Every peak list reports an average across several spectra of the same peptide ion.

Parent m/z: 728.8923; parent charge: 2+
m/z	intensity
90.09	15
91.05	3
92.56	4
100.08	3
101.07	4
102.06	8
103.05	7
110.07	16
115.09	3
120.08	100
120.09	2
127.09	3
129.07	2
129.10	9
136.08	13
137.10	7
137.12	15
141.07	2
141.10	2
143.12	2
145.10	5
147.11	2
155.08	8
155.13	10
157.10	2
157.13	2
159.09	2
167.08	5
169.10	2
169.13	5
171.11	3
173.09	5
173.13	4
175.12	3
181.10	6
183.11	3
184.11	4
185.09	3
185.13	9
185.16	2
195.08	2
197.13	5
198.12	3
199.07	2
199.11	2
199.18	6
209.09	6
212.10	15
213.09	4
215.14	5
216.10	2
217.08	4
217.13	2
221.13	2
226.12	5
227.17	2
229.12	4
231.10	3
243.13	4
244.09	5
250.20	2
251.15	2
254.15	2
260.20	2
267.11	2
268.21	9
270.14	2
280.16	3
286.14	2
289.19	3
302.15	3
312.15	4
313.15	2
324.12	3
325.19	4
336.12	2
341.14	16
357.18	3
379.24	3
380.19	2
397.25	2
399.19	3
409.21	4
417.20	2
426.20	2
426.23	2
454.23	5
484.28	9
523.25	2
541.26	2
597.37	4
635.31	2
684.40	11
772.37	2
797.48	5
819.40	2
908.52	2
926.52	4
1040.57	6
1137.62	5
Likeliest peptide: ATFPNELSLSELK(+8.01)
Match probability: 99%
PTMs: a heavy SILAC label on K13
Chemical formula: C59[13C]6H105N13[15N]2O22
Share of listed intensity explained: 46%
Protein match: Phosphoglucosamine mutase (glmM, P31120)
Position in protein: 164-176
Species: Escherichia coli
Peak labels: 102.06 -> E immonium, 120.08 -> F immonium, 137.12 -> y1-18, 145.10 -> a2, 155.08 -> b2-18, 155.13 -> y1, 173.09 -> b2, 250.20 -> y2-18, 268.21 -> y2, 302.15 -> b3-18, 341.14 -> internal PNE, 357.18 -> internal NEL, 379.24 -> y3-18, 397.25 -> y3, 417.20 -> internal SLSE, 454.23 -> internal PNEL, 484.28 -> y4, 541.26 -> internal PNELS, 597.37 -> y5, 684.40 -> y6, 797.48 -> y7, 908.52 -> y8-18, 926.52 -> y8, 1040.57 -> y9, 1137.62 -> y10

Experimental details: The sample material stems from Escherichia coli. Fragmented by HCD.